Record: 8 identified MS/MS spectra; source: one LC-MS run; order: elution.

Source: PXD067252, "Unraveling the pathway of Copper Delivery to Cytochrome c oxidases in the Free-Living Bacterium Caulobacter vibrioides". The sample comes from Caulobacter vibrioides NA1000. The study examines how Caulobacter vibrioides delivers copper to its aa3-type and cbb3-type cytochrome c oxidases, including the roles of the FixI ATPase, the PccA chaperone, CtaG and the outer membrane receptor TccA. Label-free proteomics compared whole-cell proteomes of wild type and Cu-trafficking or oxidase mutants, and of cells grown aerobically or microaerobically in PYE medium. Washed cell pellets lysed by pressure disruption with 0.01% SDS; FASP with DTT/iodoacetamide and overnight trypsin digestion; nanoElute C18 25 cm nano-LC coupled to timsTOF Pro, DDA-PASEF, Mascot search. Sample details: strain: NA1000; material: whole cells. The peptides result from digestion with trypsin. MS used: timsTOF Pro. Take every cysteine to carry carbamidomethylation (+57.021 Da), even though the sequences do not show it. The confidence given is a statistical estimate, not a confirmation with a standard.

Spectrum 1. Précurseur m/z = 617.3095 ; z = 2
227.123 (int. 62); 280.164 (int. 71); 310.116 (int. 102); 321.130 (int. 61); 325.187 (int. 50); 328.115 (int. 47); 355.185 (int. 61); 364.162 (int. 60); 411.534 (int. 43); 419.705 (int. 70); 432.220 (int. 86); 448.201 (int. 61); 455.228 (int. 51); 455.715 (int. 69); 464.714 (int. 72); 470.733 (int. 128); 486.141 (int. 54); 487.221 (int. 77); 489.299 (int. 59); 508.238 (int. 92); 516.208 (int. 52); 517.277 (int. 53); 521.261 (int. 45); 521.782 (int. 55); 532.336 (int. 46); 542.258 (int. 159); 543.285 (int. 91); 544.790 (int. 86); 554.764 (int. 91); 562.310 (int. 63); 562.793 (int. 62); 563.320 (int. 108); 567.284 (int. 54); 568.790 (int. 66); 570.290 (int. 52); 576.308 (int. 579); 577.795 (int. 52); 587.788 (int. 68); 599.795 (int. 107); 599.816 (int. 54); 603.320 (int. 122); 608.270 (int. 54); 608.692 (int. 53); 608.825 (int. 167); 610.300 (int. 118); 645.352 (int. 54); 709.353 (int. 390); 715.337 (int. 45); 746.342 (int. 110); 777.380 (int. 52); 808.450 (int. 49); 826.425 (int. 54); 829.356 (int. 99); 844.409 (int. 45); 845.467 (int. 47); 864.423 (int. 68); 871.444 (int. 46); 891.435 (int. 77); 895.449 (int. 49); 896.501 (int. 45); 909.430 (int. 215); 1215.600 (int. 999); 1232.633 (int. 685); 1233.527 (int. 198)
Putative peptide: QPVAEM[+15.9949]SSVAAK (high)
Chemical formula: C51H88N14O19S | Calculated monoisotopic mass: 1232.6071 Da | Source protein: SalR-family ligand-binding transcriptional regulator (CCNA_02401, A0A0H3CAD0) | Taxon: Caulobacter vibrioides | Neutral mass: 1232.604 Da
Ions assigned: 325.19: b3, 355.19: y7^2, 419.71: y8^2, 455.23: y9^2, 508.24: b5-17, 562.31: y6, 645.35: y7-64, 709.35: y7, 829.36: b8-17, 891.44: y9-18, 909.43: y9

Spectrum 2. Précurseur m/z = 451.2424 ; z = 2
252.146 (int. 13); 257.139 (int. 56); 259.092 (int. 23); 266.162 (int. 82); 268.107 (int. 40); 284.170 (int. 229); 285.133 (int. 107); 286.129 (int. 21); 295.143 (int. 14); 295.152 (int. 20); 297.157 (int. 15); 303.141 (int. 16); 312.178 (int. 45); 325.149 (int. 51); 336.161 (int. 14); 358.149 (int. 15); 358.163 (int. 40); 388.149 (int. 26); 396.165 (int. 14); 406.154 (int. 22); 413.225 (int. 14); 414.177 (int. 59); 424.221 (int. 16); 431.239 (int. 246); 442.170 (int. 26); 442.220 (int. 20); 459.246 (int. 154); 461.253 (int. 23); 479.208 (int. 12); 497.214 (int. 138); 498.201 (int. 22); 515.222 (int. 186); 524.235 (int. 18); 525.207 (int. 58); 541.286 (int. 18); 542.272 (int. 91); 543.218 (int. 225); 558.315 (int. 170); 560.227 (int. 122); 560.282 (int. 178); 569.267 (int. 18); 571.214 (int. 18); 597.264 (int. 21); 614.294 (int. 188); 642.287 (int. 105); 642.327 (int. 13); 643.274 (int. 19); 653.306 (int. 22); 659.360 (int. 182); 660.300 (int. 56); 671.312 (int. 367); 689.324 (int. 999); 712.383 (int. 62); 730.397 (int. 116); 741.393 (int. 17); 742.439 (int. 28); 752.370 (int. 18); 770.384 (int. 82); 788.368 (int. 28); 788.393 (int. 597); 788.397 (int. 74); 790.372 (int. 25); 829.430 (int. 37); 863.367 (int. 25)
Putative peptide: IVEEFHK (very high)
Chemical formula: C42H64N10O12 | Calculated monoisotopic mass: 900.4705 Da | Source protein: Isoleucine--tRNA ligase (ileS, Q9AAA5) | Taxon: Caulobacter vibrioides | Neutral mass: 900.470 Da
Ions assigned: 257.14: int. FH-28, 259.09: int. EE, 266.16: y2-18, 284.17: y2, 285.13: int. FH, 336.16: y5-18^2, 358.16: int. VEE, 396.17: int. EFH-18, 414.18: int. EFH, 431.24: y3, 542.27: y4-18, 543.22: int. EEFH, 560.28: y4, 671.31: y5-18, 689.32: y5, 770.38: y6-18, 788.39: y6

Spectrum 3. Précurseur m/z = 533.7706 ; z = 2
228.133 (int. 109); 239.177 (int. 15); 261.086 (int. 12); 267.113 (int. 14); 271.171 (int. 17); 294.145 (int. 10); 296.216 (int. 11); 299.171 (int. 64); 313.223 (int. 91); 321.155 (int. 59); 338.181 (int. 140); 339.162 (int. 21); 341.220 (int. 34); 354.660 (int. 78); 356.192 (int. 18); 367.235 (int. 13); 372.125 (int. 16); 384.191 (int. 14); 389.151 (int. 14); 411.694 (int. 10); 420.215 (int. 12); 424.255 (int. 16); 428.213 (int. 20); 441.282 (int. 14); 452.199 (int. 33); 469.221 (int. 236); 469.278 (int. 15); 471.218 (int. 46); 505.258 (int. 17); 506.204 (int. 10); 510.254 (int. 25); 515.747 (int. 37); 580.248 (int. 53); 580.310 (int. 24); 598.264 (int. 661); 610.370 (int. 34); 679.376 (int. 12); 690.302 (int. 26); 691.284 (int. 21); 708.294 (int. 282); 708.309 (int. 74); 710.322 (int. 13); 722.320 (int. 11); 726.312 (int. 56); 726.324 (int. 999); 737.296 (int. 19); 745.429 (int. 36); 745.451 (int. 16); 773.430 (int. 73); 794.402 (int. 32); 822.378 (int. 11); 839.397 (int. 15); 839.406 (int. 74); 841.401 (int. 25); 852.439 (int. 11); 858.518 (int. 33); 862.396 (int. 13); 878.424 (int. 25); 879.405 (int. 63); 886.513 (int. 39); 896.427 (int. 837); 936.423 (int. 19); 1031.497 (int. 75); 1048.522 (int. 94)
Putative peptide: GLGLQEMYR (very high)
Chemical formula: C46H75N13O14S | Calculated monoisotopic mass: 1065.5277 Da | Source protein: Lactoylglutathione lyase (CCNA_01375, A0A0H3C7Y0) | Taxon: Caulobacter vibrioides | Neutral mass: 1065.527 Da
Ions assigned: 228.13: b3, 299.17: int. GLQ, 313.22: a4, 321.16: y2-17, 338.18: y2, 341.22: b4, 354.66: y5-18^2, 389.15: int. QEM, 411.69: y6-17^2, 428.21: int. GLQE, 441.28: a5, 452.20: y3-17, 469.22: y3, 469.28: b5, 505.26: y8^2, 580.25: y4-18, 580.31: b6-18, 598.26: y4, 708.31: y5-18, 726.32: y5, 822.38: y6-17, 839.41: y6, 878.42: y7-18, 879.41: y7-17, 896.43: y7

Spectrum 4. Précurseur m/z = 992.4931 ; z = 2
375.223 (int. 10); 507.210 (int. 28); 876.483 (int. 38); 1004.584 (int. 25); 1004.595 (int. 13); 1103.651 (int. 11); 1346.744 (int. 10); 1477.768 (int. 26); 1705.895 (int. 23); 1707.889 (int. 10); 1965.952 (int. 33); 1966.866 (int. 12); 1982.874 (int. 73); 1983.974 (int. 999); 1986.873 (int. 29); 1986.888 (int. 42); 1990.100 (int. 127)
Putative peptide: YDLDMNEVKPYLQLDK (high)
Chemical formula: C89H138N20O29S | Calculated monoisotopic mass: 1982.9659 Da | Source protein: Peptidyl-dipeptidase DCP (CCNA_03816, A0A0H3CG38) | Taxon: Caulobacter vibrioides | Neutral mass: 1982.972 Da
Ions assigned: 375.22: y3, 507.21: b4, 876.48: y7, 1004.58: y8, 1103.65: y9, 1346.74: y11, 1477.77: y12, 1705.90: y14, 1983.97: parent

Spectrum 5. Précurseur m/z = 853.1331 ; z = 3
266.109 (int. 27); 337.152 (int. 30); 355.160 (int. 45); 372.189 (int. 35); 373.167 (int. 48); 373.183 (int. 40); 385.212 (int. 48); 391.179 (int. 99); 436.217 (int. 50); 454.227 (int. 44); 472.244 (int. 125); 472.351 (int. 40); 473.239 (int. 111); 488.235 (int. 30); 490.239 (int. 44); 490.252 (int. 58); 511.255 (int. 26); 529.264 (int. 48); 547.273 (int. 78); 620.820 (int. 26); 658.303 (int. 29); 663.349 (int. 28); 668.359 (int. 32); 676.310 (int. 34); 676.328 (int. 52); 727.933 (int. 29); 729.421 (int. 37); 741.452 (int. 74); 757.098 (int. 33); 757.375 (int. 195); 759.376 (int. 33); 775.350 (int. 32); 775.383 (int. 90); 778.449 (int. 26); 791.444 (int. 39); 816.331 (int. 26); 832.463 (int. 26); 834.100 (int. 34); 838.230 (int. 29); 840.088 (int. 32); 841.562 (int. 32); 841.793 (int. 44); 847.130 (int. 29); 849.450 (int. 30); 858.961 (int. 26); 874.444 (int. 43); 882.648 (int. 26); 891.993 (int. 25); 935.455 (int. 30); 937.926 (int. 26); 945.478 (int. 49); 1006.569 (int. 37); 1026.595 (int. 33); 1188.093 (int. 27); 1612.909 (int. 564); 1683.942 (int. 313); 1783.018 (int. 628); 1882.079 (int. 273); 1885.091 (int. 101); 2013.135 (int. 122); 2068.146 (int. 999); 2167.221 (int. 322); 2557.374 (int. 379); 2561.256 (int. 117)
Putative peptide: TSTTVGEVVAGTPAAAAGFKPGDVILK (high)
Chemical formula: C114H189N29O37 | Calculated monoisotopic mass: 2556.3799 Da | Source protein: Metalloprotease MmpA (mmpA, Q9A710) | Taxon: Caulobacter vibrioides | Neutral mass: 2556.377 Da
Ions assigned: 373.17: b4-18, 391.18: b4, 472.24: b5-18, 472.35: y4, 490.25: b5, 529.26: b6-18, 547.27: b6, 658.30: b7-18, 676.31: b7, 727.93: y15^2, 741.45: y7, 757.38: b8-18, 775.38: b8, 778.45: y16^2, 847.13: parent-18^3, 874.44: b9, 945.48: b10, 1612.91: y17, 1683.94: y18, 1783.02: y19, 1882.08: y20, 2068.15: y22, 2167.22: y23, 2557.37: parent

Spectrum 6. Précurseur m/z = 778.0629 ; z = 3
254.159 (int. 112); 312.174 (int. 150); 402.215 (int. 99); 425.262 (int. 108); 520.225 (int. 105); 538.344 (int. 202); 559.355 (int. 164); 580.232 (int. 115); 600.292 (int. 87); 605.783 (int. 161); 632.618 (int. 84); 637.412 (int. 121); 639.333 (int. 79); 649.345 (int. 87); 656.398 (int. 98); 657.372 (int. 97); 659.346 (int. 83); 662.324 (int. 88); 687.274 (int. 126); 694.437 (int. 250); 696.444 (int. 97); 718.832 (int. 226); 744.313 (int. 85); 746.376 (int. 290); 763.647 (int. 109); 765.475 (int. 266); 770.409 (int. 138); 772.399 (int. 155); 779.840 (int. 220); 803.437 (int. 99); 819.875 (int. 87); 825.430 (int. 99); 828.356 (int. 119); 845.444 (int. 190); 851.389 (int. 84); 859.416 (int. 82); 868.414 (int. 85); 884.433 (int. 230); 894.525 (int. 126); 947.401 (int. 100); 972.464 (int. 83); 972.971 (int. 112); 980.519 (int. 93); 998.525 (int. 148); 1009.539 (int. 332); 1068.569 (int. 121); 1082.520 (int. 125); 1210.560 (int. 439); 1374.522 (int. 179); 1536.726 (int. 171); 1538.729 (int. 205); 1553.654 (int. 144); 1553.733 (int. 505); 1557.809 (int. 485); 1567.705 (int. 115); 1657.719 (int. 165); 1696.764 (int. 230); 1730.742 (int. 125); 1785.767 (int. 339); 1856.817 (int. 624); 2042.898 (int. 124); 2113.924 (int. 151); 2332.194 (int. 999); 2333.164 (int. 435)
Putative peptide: RPHIGGNAYDELDEAGVLLHR (very high)
Chemical formula: C101H158N32O32 | Calculated monoisotopic mass: 2331.1720 Da | Source protein: UDP-galactopyranose mutase (CCNA_00465, A0A0H3C4Q9) | Taxon: Caulobacter vibrioides | Neutral mass: 2331.167 Da
Ions assigned: 254.16: b2, 312.17: y2, 402.22: b8^2, 425.26: y3, 538.34: y4, 605.78: b11^2, 637.41: y5, 662.32: b12^2, 694.44: y6, 765.48: y7, 772.40: parent-17^3, 803.44: b8, 819.88: b15^2, 894.53: y8, 1009.54: y9, 1210.56: b11, 1567.71: b14

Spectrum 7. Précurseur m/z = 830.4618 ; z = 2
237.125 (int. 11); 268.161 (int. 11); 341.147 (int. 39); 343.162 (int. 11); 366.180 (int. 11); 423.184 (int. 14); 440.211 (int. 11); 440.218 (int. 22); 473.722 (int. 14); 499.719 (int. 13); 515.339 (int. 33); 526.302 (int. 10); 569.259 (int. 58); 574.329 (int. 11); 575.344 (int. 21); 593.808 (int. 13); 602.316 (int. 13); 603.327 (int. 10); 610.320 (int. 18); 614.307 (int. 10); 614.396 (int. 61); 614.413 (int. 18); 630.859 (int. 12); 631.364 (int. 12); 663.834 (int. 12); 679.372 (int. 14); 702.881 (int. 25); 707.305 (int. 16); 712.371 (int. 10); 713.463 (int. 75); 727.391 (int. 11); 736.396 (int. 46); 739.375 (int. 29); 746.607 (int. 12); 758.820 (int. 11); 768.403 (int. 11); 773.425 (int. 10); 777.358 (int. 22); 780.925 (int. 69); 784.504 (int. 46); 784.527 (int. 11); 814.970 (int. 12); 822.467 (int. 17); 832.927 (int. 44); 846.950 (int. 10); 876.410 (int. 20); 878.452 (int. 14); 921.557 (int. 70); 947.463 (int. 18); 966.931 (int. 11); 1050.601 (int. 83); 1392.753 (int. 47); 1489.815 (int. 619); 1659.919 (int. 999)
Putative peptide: VAPNEVEHAVVNLLR (very high)
Chemical formula: C73H122N22O22 | Calculated monoisotopic mass: 1658.9104 Da | Source protein: DEAD-box RNA helicase-like protein (CCNA_01546, A0A0H3C896) | Taxon: Caulobacter vibrioides | Neutral mass: 1658.909 Da
Ions assigned: 268.16: b3, 341.15: int. PNE, 343.16: int. NEV, 440.21: int. PNEV, 515.34: y4, 569.26: int. PNEVE, 575.34: y10^2, 610.32: b6, 614.40: y5, 630.86: y11-18^2, 631.36: y11-18^2 isotope, 713.46: y6, 736.40: y13-18^2, 739.38: b7, 780.93: y14^2, 784.50: y7, 876.41: b8, 921.56: y8, 947.46: b9, 1050.60: y9, 1392.75: y12, 1489.82: y13, 1659.92: parent

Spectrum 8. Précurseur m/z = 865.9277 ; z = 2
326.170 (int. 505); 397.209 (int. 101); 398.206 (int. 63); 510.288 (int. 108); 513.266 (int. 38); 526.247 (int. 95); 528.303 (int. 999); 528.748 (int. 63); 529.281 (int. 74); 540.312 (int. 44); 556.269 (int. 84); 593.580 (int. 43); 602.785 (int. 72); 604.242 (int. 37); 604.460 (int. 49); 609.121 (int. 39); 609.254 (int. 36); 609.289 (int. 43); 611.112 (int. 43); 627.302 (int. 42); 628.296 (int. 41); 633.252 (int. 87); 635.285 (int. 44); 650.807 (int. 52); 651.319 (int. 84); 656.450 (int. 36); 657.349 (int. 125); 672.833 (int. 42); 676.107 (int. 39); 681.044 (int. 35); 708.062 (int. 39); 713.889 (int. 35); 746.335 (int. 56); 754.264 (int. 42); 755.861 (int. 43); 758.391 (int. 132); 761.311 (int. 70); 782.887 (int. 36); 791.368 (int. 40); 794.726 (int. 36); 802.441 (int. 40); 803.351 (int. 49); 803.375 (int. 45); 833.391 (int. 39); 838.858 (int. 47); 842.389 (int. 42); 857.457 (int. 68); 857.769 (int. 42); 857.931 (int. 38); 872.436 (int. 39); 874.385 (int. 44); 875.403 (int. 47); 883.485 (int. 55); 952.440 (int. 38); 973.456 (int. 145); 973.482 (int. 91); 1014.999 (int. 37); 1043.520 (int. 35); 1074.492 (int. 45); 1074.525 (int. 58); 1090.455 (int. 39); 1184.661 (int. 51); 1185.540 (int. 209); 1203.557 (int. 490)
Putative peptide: IPEDAGYGAVTEPLDAL (high)
Chemical formula: C77H119N17O28 | Calculated monoisotopic mass: 1729.8410 Da | Source protein: Hydrolase, nudix family (CCNA_02407, A0A0H3CAK3) | Taxon: Caulobacter vibrioides | Neutral mass: 1729.841 Da
Ions assigned: 326.17: int. PLD, 397.21: int. PLDA, 510.29: y5-18, 526.25: b5, 528.30: y5, 633.25: int. PEDAGY, 657.35: y6, 746.34: b7, 758.39: y7, 803.35: b8, 857.46: y8, 874.39: b9, 973.46: b10, 1074.53: b11, 1185.54: b12-18, 1203.56: b12